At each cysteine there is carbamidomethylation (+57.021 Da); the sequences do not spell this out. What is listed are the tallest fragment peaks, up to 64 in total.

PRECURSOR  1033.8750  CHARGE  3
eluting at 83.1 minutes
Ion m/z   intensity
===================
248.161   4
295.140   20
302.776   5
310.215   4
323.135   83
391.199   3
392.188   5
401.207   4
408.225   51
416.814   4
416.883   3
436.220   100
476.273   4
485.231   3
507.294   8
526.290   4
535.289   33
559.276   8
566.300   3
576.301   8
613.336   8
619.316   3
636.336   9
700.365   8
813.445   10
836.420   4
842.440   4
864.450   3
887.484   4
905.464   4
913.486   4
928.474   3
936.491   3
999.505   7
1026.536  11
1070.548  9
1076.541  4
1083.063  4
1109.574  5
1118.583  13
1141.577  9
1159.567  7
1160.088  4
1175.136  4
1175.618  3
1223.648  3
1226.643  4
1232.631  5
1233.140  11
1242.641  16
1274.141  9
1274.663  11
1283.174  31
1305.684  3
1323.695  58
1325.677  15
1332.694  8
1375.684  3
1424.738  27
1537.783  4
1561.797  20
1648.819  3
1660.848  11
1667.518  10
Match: [Gln->pyro-Glu]-QNPLVTDLALYDIVHTPGVAADLSHIDTK (0.99)
Calculated monoisotopic mass: 3098.5924 Da | Mass error: +3.5 ppm | Share of listed intensity explained: 83% | Bonds covered: 22 of 28 | From protein: Malate dehydrogenase, mitochondrial (Mdh2, Q9VEB1) | Position in protein: 46-74 | Species: Drosophila melanogaster | Neutral mass: 3098.603 Da
Peaks accounted for:
436.220 → b4+
323.135 → b3+
1323.695 → y13+
408.225 → a4+
535.289 → b5+
1283.174 → y24++
1424.738 → y14+
1561.797 → y15+
295.140 → a3+
1118.583 → y21++
1233.140 → y23++ isotope
1274.663 → y24-NH3++
1660.848 → y16+
1026.536 → y19++
813.445 → y7+
636.336 → b6+
1274.141 → y24-H2O++
1070.548 → y10+
507.294 → a5+
1332.694 → y25++
613.336 → y5+
700.365 → y6+
576.301 → y11-H2O++
999.505 → y9+
1232.631 → y23++
1109.574 → y21-H2O++
526.290 → PLVTD internal
1083.063 → y20++
476.273 → y4+
1226.643 → y12+
248.161 → y2+
401.207 → TDLA internal
887.484 → y17++
310.215 → PLV internal
1175.136 → y22++
936.491 → y18-NH3++
864.450 → b8+
1223.648 → y23-H2O++
928.474 → y8+
619.316 → b6-NH3+
1305.684 → y13-H2O+

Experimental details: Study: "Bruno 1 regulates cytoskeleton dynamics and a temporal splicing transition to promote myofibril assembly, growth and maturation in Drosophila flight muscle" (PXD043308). Sample species: Drosophila melanogaster. Protease for the digest: trypsin. Fragmentation by HCD; spectra measured on Q Exactive HF.